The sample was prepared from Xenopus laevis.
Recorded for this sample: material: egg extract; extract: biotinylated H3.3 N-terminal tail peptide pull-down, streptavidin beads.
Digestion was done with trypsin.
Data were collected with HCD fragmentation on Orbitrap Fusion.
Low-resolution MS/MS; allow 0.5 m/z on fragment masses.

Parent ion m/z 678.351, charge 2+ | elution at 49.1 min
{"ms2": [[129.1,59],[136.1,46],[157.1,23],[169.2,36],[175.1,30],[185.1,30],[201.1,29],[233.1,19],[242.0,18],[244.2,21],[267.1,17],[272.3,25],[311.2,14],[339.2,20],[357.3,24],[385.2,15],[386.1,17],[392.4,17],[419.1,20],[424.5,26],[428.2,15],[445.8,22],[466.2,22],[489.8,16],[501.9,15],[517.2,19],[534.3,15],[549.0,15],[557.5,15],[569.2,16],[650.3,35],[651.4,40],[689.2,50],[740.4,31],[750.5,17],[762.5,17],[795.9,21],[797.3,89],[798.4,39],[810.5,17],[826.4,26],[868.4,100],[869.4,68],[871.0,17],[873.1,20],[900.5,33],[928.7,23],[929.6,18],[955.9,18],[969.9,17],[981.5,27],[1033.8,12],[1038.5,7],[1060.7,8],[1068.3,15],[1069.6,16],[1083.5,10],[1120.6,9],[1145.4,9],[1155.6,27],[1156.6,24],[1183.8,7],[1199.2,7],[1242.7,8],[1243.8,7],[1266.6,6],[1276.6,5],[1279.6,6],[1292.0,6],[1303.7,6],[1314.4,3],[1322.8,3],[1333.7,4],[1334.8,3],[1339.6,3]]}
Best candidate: LSSSIAFTYNPR, probability 0.99
Modified residues: none; Elemental formula: C61H94N16O19; Calculated monoisotopic mass: 1354.6881 Da; Explained intensity: 37%
Annotated peaks: 136.1 is Imm-Y; 157.1 is y1-H2O; 175.1 is y1; 201.1 is b2; 272.3 is y2; 386.1 is y3; 650.3 is y5; 797.3 is y6; 798.4 is y6 M+1; 868.4 is y7; 869.4 is y7 M+1; 981.5 is y8; 1155.6 is y10; 1156.6 is y10 M+1; 1242.7 is y11; 1243.8 is y11 M+1